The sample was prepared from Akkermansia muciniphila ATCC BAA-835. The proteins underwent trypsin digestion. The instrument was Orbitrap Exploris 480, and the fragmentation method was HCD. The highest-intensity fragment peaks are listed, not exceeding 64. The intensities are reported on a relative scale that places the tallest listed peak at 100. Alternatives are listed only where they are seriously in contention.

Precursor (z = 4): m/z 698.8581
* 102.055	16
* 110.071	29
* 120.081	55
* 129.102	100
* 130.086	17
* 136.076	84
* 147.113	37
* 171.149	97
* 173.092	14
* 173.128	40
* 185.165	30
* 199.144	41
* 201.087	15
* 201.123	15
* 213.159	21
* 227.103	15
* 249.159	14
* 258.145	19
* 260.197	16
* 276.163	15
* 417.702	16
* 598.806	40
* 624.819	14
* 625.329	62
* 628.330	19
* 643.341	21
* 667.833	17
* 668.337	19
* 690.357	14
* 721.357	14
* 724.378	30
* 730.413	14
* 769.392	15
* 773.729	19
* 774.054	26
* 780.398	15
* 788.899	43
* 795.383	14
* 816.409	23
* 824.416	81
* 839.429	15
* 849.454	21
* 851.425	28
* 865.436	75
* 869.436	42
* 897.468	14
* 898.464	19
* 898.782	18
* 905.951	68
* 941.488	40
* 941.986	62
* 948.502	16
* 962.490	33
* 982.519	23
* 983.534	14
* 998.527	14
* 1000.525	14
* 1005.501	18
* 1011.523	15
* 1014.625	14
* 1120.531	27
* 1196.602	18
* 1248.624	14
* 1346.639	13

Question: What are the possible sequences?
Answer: EALKSNPELYAEIEEQVKAKMDEK (0.99)

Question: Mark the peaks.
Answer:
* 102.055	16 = a1
* 110.071	29 = unassigned
* 120.081	55 = unassigned
* 129.102	100 = y1-H2O
* 130.086	17 = y1-NH3
* 136.076	84 = Y immonium
* 147.113	37 = y1
* 171.149	97 = unassigned
* 173.092	14 = a2
* 173.128	40 = unassigned
* 185.165	30 = unassigned
* 199.144	41 = unassigned
* 201.087	15 = b2
* 201.123	15 = unassigned
* 213.159	21 = unassigned
* 227.103	15 = unassigned
* 249.159	14 = unassigned
* 258.145	19 = y2-H2O
* 260.197	16 = unassigned
* 276.163	15 = unassigned
* 417.702	16 = unassigned
* 598.806	40 = unassigned
* 624.819	14 = unassigned
* 625.329	62 = b6-H2O
* 628.330	19 = unassigned
* 643.341	21 = b6
* 667.833	17 = y11++
* 668.337	19 = y11++ M+1
* 690.357	14 = unassigned
* 721.357	14 = y6
* 724.378	30 = y12++
* 730.413	14 = unassigned
* 769.392	15 = unassigned
* 773.729	19 = unassigned
* 774.054	26 = unassigned
* 780.398	15 = unassigned
* 788.899	43 = y13++
* 795.383	14 = unassigned
* 816.409	23 = unassigned
* 824.416	81 = y14++
* 839.429	15 = unassigned
* 849.454	21 = y7
* 851.425	28 = b8-H2O
* 865.436	75 = unassigned
* 869.436	42 = b8
* 897.468	14 = unassigned
* 898.464	19 = unassigned
* 898.782	18 = unassigned
* 905.951	68 = y15++
* 941.488	40 = unassigned
* 941.986	62 = unassigned
* 948.502	16 = unassigned
* 962.490	33 = y16++
* 982.519	23 = b9
* 983.534	14 = unassigned
* 998.527	14 = unassigned
* 1000.525	14 = unassigned
* 1005.501	18 = unassigned
* 1011.523	15 = unassigned
* 1014.625	14 = unassigned
* 1120.531	27 = unassigned
* 1196.602	18 = unassigned
* 1248.624	14 = unassigned
* 1346.639	13 = unassigned

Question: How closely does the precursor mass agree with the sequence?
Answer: Taking 698.8560 as the calculated m/z, the error equals +3.0 ppm.

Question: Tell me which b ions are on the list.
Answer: b2, b6, b8 and b9.